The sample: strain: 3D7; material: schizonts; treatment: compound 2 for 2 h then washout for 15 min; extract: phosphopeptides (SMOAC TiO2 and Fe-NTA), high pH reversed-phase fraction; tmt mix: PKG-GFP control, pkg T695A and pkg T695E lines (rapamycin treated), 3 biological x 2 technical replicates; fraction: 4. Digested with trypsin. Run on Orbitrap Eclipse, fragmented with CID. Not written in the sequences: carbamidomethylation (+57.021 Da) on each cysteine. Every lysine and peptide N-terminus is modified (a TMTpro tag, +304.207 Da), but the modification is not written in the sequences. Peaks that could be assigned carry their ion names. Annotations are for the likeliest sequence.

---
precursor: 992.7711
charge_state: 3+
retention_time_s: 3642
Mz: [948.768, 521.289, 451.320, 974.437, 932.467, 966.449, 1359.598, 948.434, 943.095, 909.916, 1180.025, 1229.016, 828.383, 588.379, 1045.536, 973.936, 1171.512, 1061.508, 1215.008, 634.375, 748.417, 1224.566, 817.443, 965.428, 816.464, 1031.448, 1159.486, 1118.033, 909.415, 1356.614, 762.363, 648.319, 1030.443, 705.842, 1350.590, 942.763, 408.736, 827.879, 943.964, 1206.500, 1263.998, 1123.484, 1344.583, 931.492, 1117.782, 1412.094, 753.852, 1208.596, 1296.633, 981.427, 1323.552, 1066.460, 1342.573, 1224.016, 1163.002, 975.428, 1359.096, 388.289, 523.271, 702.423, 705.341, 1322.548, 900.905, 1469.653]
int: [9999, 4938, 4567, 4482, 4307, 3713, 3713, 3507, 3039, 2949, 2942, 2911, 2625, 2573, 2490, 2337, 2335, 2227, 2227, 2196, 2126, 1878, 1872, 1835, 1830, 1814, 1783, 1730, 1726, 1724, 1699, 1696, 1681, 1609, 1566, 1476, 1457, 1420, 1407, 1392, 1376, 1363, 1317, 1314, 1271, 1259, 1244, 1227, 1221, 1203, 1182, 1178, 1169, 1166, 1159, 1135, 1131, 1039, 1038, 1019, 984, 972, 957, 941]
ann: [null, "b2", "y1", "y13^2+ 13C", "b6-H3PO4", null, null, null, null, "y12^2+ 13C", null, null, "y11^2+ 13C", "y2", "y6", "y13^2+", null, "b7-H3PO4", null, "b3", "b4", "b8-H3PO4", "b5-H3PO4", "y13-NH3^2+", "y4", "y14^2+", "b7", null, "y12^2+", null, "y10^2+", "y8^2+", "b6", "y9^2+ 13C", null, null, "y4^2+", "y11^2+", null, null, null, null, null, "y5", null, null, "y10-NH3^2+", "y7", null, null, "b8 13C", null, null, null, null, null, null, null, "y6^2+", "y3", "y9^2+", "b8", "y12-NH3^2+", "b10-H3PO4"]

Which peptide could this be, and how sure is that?
TDINS[Phospho]DEYMNNSYNDNNHK [almost certain, 99%]

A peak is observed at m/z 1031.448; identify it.
That peak, m/z 1031.448, is y14^2+: the last 14 residues (DEYMNNSYNDNNHK), charge 2+.

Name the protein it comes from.
Ribonuclease, putative (PF3D7_0615400, C6KSZ5), residues 1592 to 1610.